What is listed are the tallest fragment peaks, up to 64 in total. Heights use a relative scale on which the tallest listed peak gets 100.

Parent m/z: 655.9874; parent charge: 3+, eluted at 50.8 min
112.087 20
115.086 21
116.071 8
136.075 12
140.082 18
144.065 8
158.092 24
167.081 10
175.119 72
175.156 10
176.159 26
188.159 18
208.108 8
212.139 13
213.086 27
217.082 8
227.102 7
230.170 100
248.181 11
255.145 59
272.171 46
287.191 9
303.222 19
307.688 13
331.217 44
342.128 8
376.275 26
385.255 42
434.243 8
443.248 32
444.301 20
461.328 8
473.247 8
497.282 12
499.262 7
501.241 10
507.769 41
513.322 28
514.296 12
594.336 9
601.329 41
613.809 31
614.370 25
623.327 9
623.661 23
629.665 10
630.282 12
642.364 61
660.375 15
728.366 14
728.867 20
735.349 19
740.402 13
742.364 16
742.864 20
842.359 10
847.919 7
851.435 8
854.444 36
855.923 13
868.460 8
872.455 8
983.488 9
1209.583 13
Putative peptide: (tmt)-TIS(ph)EPDEQRSELPR
Reliability: almost certain, 99%
Lower-ranked matches: none close
Modifications: a TMT 6/10/11-plex tag on the N-terminus and phosphorylation on S3
Formula: C76[13C]4H134N22[15N]O32P
Monoisotopic mass: 1964.9407 Da
Backbone bonds with an ion: 10 of 13
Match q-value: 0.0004
Protein: Tight junction protein ZO-3 (TJP3, O95049)
Residues: 344-357
Precursor neutral mass: 1964.940 Da
Peak identities: 112.09 [imm(R-NH3)], 158.09 [y1-NH3], 175.12 [y1], 213.09 [int. PD], 217.08 [int. SE], 227.10 [int. EP], 230.17 [intact tag], 255.15 [y2-NH3], 272.17 [y2], 303.22 [a1], 331.22 [b1], 342.13 [int. EPD], 385.26 [y3], 434.24 [y7-H2O++], 443.25 [y7++], 444.30 [b2], 501.24 [int. EQRS], 507.77 [y8++], 513.32 [b3-H3PO4], 514.30 [y4], 601.33 [y5], 613.81 [y10++], 623.33 [p-H3PO4+++], 642.36 [b4-H3PO4], 740.40 [y6-NH3], 742.36 [b11-H3PO4++], 742.86 [b11-H3PO4++ isotope], 854.44 [b6-H3PO4], 868.46 [y7-NH3], 983.49 [b7-H3PO4], 1209.58 [y10-NH3]

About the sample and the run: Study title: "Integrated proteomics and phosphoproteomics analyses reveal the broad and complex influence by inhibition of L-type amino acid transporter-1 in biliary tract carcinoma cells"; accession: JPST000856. Taxonomy: Homo sapiens. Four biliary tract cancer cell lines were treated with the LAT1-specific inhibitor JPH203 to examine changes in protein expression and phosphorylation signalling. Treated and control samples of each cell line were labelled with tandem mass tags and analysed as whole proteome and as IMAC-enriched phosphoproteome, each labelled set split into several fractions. Sample conditions: strain: KKU-100; material: biliary tract cancer cells; extract: IMAC phosphopeptide enrichment. Peptides were produced with trypsin as the protease. Tandem mass spectra were obtained on Q Exactive.